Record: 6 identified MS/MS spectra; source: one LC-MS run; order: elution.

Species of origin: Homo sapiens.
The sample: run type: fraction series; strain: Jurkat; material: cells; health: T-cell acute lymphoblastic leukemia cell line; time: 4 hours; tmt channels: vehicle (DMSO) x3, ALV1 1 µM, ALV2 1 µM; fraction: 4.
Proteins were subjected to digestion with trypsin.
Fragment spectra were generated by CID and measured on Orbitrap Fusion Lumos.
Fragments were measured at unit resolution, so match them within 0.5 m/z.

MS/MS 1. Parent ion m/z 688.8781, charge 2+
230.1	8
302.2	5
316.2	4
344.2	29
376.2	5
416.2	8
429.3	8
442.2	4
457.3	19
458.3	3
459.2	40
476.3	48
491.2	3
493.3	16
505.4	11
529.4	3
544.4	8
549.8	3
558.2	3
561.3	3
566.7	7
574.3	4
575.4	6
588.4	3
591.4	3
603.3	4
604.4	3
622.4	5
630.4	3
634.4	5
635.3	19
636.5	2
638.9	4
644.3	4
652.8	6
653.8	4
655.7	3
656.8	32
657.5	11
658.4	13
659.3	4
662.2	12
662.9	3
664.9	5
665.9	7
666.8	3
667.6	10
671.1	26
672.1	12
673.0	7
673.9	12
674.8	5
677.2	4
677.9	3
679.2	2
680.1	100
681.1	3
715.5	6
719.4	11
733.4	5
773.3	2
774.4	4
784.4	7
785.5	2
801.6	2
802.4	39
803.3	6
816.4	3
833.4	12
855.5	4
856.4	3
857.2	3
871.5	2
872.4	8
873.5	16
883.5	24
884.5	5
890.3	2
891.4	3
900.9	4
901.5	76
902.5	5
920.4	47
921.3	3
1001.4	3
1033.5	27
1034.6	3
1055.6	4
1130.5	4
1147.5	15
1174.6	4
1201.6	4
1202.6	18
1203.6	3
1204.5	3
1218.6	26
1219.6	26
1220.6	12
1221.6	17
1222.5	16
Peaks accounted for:
  476.3 y(4)
  575.4 y(5)
  719.4 y(7)
  833.4 y(8)
  920.4 y(9)
  1033.5 y(10)
  344.2 b(1)
  457.3 b(2)
  544.4 b(3)
  658.4 b(4)
  715.5 b(5)
  802.4 b(6)
  901.5 b(7)
  1055.6 b(9)
  1202.6 b(10)
  459.2 y(4)-NH3
  558.2 y(5)-NH3
  644.3 y(6)-H2O
  816.4 y(8)-NH3
  784.4 b(6)-H2O
  883.5 b(7)-H2O
  316.2 a(1)
  429.3 a(2)
  630.4 a(4)
  873.5 a(7)
  1174.6 a(10)
  680.1 precursor-H2O++
  659.3 b(4) isotope
  803.3 b(6) isotope
  921.3 y(9) isotope
  1034.6 y(10) isotope
  1203.6 b(10) isotope
Assignment: [TMT6plex]-NLSNGSVPGFR, probability 99%
Order not fixed by the main ion series: P8-G9

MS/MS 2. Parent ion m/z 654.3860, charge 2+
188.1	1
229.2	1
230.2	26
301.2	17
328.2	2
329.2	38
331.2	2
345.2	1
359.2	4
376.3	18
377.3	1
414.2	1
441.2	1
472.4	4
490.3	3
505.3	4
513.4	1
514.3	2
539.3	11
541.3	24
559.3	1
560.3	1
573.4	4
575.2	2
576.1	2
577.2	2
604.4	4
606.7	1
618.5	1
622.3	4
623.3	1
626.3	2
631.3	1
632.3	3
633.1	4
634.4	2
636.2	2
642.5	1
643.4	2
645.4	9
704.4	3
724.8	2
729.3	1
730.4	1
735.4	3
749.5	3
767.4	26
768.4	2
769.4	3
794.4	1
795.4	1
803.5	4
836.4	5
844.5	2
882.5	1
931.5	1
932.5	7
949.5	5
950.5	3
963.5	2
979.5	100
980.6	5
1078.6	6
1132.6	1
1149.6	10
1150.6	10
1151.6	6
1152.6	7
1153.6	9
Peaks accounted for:
  376.3 y(1)
  505.3 y(2)
  604.4 y(3)
  735.4 y(4)
  836.4 y(5)
  949.5 y(6)
  472.4 b(2)
  573.4 b(3)
  704.4 b(4)
  803.5 b(5)
  645.4 precursor-H2O++
  377.3 y(1) isotope
  950.5 y(6) isotope
Assignment: [TMT6plex]-ELTMVEK[TMT6plex], probability 90%
Order not fixed by the main ion series: none

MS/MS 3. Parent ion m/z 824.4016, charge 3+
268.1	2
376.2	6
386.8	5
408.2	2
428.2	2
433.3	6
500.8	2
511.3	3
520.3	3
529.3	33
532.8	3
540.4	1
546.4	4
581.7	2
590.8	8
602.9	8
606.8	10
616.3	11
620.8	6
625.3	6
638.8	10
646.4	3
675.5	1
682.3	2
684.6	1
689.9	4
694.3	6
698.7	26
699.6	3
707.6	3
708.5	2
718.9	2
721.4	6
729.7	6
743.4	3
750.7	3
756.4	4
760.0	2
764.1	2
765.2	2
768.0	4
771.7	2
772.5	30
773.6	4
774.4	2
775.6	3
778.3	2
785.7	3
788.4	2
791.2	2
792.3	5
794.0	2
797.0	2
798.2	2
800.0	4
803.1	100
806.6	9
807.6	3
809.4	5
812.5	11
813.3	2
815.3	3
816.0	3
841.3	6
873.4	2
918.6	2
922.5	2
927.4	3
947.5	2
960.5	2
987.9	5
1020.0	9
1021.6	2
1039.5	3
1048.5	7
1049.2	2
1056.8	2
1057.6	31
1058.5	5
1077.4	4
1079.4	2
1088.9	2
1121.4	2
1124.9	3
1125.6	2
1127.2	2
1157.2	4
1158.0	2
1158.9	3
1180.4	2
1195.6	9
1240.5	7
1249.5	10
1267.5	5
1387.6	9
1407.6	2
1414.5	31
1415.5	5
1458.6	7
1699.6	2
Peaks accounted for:
  376.2 y(1)
  546.4 y(3)
  772.5 y(5)
  386.8 y(5)++
  873.4 y(6)
  1057.6 y(8)
  602.9 y(9)++
  646.4 y(10)++
  1180.4 b(9)
  590.8 b(9)++
  1267.5 b(10)
  1414.5 b(11)
  756.4 b(12)++
  800.0 b(13)++
  1048.5 b(18)++
  803.1 y(13)-H2O++
  1249.5 b(10)-H2O
  698.7 b(11)-H2O++
  529.3 y(8)++ or y(3)-NH3
  773.6 y(5) isotope
  1058.5 y(8) isotope
  1415.5 b(11) isotope
Assignment: [TMT6plex]-DSESSNDDTSFPSTPEGIK[TMT6plex], probability 98%
Order not fixed by the main ion series: D1-T9, P15-E16, G17-I18

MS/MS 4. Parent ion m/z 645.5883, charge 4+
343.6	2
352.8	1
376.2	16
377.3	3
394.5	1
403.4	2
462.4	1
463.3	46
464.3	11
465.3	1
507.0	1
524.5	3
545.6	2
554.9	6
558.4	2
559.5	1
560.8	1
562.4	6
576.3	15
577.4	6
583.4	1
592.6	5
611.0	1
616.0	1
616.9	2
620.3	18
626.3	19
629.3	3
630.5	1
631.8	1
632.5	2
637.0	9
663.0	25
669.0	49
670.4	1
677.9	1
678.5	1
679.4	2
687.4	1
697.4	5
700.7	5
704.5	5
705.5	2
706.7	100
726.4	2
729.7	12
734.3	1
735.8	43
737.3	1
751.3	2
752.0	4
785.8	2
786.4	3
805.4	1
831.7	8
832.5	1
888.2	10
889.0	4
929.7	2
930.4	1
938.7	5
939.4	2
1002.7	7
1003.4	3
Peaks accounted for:
  376.2 y(1)
  463.3 y(2)
  576.3 y(3)
  704.5 y(4)
  562.4 b(7)++
  751.3 b(10)++
  888.2 b(12)++
  938.7 b(13)++
  626.3 b(13)+++
  1002.7 b(14)++
  706.7 b(15)+++
  735.8 b(16)+++
  620.3 b(13)-H2O+++
  669.0 b(14)+++ or b(9)-H2O++
  464.3 y(2) isotope
  577.4 y(3) isotope
  705.5 y(4) isotope
Assignment: [TMT6plex]-FHPEHFVC[Carbamidomethyl]AFC[Carbamidomethyl]LTQLSK[TMT6plex], probability 99%
Order not fixed by the main ion series: F1-V7, C8-F10, C11-L12

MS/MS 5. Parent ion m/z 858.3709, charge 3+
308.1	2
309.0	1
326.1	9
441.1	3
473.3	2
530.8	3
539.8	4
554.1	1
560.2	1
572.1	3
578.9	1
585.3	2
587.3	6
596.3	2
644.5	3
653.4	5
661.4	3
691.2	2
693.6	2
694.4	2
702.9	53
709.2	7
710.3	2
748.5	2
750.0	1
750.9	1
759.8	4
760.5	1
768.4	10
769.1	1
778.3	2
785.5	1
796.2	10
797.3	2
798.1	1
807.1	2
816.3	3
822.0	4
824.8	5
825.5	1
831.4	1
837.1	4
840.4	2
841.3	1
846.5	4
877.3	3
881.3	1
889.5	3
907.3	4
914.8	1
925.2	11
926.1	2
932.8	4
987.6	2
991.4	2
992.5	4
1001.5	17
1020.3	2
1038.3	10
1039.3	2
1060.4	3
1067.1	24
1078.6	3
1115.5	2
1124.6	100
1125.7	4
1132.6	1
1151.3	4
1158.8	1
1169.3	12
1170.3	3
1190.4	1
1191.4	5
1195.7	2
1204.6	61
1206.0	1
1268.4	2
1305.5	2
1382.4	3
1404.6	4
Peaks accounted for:
  326.1 y(2)
  441.1 y(3)
  572.1 y(4)
  709.2 y(5)
  796.2 y(6)
  925.2 y(7)
  1038.3 y(8)
  1169.3 y(9)
  585.3 y(9)++
  1268.4 y(10)
  1382.4 y(11)
  661.4 b(4)
  877.3 b(6)
  991.4 b(7)
  1078.6 b(8)
  1191.4 b(9)
  653.4 b(10)++
  1404.6 b(11)
  702.9 b(11)++
  768.4 b(12)++
  824.8 b(13)++
  889.5 b(14)++
  1001.5 b(16)++
  1067.1 b(17)++
  1124.6 b(18)++
  1204.6 b(19)++
  778.3 y(6)-H2O
  907.3 y(7)-H2O
  1151.3 y(9)-H2O
  1060.4 b(8)-H2O
  992.5 b(16)-H2O++
  1115.5 b(18)-H2O++
  710.3 y(5) isotope
  797.3 y(6) isotope
  926.1 y(7) isotope
  1039.3 y(8) isotope
  1170.3 y(9) isotope
Assignment: [TMT6plex]-GWSTSENSLNVMLESHMDC[Carbamidomethyl]M[Oxidation], probability 99%
Order not fixed by the main ion series: G1-T4, S5-E6

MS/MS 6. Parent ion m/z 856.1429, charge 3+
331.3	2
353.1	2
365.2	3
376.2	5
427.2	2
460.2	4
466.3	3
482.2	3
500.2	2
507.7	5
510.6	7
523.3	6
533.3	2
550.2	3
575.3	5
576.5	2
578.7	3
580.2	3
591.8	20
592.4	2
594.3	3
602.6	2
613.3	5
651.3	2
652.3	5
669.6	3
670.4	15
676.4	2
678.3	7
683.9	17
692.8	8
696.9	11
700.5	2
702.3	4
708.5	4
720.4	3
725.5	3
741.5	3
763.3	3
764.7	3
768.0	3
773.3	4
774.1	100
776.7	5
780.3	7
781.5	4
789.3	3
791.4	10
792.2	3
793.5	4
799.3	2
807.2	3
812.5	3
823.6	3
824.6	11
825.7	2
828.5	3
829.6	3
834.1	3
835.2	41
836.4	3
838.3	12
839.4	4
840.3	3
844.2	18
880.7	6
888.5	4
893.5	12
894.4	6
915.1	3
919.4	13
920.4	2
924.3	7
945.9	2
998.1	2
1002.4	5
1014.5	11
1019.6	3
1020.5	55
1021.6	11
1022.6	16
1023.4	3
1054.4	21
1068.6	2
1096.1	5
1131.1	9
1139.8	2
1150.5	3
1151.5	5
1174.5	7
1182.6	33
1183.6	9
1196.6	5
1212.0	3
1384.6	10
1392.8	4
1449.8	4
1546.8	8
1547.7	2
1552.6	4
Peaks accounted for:
  575.3 y(5)
  676.4 y(6)
  1014.5 y(9)
  1182.6 y(11)
  591.8 y(11)++
  1392.8 y(13)
  696.9 y(13)++
  1449.8 y(14)
  725.5 y(14)++
  1546.8 y(15)
  774.1 y(15)++
  824.6 y(16)++
  888.5 y(17)++
  678.3 b(4)
  791.4 b(5)
  919.4 b(6)
  1020.5 b(7)
  1174.5 b(9)
  1384.6 b(11)
  692.8 b(11)++
  1196.6 b(21)++
  773.3 b(5)-H2O
  1002.4 b(7)-H2O
  683.9 b(11)-H2O++
  1131.1 b(20)-H2O++
  792.2 b(5) isotope
  920.4 b(6) isotope
  1021.6 b(7) isotope
  1183.6 y(11) isotope
  1547.7 y(15) isotope
Assignment: [TMT6plex]-TDTMIQTPGPLPAPQLTSTVLR, probability 99%
Order not fixed by the main ion series: T1-M4, P10-L11, P12-A13, P14-L16, S18-L21